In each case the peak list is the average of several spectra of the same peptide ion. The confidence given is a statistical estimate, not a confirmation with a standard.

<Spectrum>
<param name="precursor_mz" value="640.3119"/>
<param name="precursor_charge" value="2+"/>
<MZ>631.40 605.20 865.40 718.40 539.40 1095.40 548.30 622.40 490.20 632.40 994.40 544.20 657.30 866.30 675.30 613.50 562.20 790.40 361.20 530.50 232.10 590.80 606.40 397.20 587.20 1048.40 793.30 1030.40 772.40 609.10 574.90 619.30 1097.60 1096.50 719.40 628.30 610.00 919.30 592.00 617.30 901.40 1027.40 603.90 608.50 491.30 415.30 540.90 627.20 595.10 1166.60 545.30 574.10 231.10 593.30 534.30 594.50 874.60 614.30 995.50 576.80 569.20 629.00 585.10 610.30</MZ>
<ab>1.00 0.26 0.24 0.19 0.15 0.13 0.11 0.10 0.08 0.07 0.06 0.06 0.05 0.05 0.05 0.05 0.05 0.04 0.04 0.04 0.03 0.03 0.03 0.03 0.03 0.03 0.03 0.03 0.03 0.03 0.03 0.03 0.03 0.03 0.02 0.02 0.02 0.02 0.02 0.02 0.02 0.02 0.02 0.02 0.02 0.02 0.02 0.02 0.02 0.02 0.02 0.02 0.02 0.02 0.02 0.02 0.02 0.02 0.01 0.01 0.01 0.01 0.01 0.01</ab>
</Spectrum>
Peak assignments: 232.10 (y2), 361.20 (y3), 397.20 (b4-H2O), 490.20 (y4), 491.30 (y4 iso1), 539.40 (y9-H2O^2), 544.20 (b5-H2O), 545.30 (b5-H2O iso1), 548.30 (y9^2), 562.20 (b5), 587.20 (y5-H2O), 605.20 (y5), 631.40 (p-H2O^2), 657.30 (b6-H2O), 675.30 (b6), 718.40 (y6), 719.40 (y6 iso1), 772.40 (b7-H2O), 790.40 (b7), 865.40 (y7), 866.30 (y7 iso1), 901.40 (b8-H2O), 919.30 (b8), 994.40 (y8), 995.50 (y8 iso1), 1030.40 (b9-H2O), 1048.40 (b9), 1095.40 (y9), 1096.50 (y9 iso1)
Proposed sequence: IATEFLDEEGR
Conf.: 0.99
Monoisotopic mass: 1278.6092 Da
Explained intensity: 77%
Bonds covered: 8 of 10

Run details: Species sampled: Schizosaccharomyces pombe. Fragmentation by CID. Fragment masses are of low resolution, good to about 0.5 m/z.